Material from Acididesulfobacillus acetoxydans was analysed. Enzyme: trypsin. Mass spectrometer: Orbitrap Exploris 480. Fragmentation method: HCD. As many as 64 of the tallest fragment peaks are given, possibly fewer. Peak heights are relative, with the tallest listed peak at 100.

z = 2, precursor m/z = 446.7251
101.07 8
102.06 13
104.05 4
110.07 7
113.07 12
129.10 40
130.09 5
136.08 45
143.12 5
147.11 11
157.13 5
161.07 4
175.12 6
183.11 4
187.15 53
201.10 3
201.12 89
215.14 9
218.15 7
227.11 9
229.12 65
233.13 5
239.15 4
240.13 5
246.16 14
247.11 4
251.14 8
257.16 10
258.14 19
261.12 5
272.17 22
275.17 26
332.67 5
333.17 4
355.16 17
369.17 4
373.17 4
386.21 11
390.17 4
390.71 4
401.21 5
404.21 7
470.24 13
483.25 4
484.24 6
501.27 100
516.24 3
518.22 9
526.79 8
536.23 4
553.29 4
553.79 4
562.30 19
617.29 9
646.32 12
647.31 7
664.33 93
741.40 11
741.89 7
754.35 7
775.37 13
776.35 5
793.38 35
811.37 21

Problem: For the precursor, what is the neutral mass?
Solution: 891.436 Da, the result of (m/z minus 1.00728) times 2.

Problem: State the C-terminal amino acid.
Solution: Lysine (K).

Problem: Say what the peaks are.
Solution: 101.07 is immonium Q; 102.06 is immonium E; 129.10 is y1-H2O; 130.09 is y1-NH3; 136.08 is immonium Y; 147.11 is y1; 201.12 is a2; 227.11 is PE internal; 229.12 is b2; 233.13 is YP-CO internal; 251.14 is y4^2+; 257.16 is y2-H2O; 258.14 is y2-NH3; 261.12 is YP internal; 275.17 is y2; 332.67 is y5^2+; 355.16 is PEQ internal; 386.21 is y3-H2O; 390.17 is EYP internal; 404.21 is y3; 483.25 is y4-H2O; 484.24 is y4-NH3; 501.27 is y4; 646.32 is y5-H2O; 647.31 is y5-NH3; 664.33 is y5; 775.37 is y6-H2O; 776.35 is y6-NH3; 793.38 is y6

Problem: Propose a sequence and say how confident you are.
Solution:
1) VEYPEQK: 0.99
Probable co-eluting peptide: TLALKGHTDEPR, charge 3, m/z 446.58; its peaks: 175.12 is y1; 215.14 is b2; 272.17 is y2; 401.21 is y3; 617.29 is y5; 754.35 is y6; 811.37 is y7